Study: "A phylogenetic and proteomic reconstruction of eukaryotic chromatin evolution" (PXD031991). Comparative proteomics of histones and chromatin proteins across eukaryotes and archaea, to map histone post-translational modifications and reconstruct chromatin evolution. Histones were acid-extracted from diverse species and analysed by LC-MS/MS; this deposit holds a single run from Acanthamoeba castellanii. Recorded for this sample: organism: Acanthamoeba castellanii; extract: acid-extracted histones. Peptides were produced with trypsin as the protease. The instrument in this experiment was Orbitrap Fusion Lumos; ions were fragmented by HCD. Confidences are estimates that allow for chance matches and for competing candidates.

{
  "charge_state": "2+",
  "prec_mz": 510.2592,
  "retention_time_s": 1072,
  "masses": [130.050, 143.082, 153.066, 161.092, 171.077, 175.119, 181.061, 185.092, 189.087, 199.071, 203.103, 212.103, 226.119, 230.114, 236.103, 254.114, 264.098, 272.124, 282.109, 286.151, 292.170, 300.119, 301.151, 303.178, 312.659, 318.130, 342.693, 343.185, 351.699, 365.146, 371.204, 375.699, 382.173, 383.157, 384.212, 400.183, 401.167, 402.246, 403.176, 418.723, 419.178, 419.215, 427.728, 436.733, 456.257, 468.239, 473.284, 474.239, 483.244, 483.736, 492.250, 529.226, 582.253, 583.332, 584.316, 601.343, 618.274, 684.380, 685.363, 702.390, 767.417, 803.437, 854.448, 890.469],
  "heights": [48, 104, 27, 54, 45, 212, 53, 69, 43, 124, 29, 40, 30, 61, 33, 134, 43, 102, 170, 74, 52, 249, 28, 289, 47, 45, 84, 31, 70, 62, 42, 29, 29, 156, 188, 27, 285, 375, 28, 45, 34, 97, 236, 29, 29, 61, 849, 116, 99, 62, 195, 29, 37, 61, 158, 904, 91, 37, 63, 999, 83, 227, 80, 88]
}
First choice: [Acetyl]-SSTTQAVQR
Estimated probability: 99%
Runners-up: -
Modified residues: acetylation on the N-terminus; Intensity explained: 68%; Neutral mass: 1018.504 Da; Residues whose order the peaks leave open: none
Fragment assignments:
m/z 702.390: y6+
m/z 601.343: y5+
m/z 473.284: y4+
m/z 402.246: y3+
m/z 303.178: y2+
m/z 401.167: b4-H2O+
m/z 300.119: b3-H2O+
m/z 803.437: y7+
m/z 175.119: y1+
m/z 584.316: y5-NH3+
m/z 199.071: b2-H2O+
m/z 618.274: b6+
m/z 890.469: y8+
m/z 342.693: y6-H2O++
m/z 286.151: y2-NH3+
m/z 351.699: y6++
m/z 185.092: internal TT-H2O
m/z 685.363: y6-NH3+
m/z 230.114: internal TQ
m/z 130.050: b1+
m/z 318.130: b3+
m/z 189.087: a2+
m/z 212.103: internal TQ-H2O
m/z 684.380: y6-H2O+
m/z 419.178: b4+
m/z 343.185: y6-NH3++
m/z 436.733: y8-H2O++
m/z 203.103: internal TT
m/z 529.226: b5-H2O+
m/z 456.257: y4-NH3+
m/z 301.151: internal TQA